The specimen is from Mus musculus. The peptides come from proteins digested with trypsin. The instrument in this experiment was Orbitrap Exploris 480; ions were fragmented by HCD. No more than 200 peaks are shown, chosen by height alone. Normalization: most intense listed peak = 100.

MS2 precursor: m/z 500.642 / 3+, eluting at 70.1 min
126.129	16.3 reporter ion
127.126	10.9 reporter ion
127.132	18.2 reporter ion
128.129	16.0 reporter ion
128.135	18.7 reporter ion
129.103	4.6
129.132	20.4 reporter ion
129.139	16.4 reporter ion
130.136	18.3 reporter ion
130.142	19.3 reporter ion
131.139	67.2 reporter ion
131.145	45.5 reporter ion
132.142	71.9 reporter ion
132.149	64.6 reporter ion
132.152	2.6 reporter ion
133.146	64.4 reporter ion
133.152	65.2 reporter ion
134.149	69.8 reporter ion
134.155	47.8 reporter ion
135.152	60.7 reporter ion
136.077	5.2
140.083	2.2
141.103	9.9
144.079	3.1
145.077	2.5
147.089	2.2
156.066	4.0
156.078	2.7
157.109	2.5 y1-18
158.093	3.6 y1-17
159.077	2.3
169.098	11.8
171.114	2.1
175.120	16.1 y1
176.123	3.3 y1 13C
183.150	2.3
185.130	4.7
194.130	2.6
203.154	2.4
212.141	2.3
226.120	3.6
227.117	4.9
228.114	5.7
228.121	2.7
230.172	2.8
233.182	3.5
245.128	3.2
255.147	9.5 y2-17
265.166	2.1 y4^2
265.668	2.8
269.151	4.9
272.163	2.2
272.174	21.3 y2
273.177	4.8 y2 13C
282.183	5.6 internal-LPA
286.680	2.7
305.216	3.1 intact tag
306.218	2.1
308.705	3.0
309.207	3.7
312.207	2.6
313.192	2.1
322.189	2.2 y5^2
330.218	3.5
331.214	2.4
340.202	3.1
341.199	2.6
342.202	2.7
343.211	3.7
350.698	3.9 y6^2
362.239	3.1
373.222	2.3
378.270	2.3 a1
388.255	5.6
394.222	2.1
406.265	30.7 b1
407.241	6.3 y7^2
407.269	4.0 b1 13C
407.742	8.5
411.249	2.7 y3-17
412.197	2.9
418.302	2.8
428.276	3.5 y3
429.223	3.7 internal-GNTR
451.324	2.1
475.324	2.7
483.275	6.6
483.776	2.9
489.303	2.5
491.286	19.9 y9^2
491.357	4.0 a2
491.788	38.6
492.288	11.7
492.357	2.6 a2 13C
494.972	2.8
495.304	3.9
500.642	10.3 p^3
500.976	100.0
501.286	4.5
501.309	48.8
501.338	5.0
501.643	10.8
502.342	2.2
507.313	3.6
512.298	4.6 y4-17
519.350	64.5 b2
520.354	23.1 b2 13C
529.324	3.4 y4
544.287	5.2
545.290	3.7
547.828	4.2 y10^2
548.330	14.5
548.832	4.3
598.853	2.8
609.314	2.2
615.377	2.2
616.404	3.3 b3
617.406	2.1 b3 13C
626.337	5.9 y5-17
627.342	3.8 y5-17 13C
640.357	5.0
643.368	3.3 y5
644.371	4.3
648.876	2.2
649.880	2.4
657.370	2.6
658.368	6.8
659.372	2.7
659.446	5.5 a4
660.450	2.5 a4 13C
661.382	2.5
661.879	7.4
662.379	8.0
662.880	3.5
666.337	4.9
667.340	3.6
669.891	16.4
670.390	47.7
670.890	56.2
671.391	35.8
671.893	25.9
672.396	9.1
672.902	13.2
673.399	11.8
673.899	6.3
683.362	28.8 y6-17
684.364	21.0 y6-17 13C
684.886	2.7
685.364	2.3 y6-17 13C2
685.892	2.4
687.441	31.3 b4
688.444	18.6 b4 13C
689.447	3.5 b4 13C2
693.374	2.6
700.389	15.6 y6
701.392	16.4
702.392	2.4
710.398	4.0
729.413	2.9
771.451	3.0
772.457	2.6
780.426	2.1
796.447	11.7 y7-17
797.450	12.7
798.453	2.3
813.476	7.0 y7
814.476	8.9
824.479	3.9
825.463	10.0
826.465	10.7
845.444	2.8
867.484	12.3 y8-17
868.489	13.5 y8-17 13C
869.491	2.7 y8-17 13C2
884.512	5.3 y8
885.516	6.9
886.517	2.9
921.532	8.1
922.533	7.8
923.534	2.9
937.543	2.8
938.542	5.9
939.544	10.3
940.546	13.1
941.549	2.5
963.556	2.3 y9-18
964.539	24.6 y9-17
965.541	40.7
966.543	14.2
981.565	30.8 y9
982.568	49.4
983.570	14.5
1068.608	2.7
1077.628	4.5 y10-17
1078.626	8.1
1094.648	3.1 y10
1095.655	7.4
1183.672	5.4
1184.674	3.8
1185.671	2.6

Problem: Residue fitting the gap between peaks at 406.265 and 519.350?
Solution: A residue mass of 113.084, that of leucine or isoleucine (L/I), matches the observed gap of 113.085.

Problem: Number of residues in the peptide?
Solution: The peptide has 11 residues.

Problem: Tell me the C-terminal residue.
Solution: Arginine, symbol R.

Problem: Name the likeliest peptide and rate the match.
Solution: [TMTpro]-TLPALGNTRPR
Certainty: 0.99

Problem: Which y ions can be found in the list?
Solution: y1, y2, y3, y4, y5, y6, y7, y8, y9 and y10.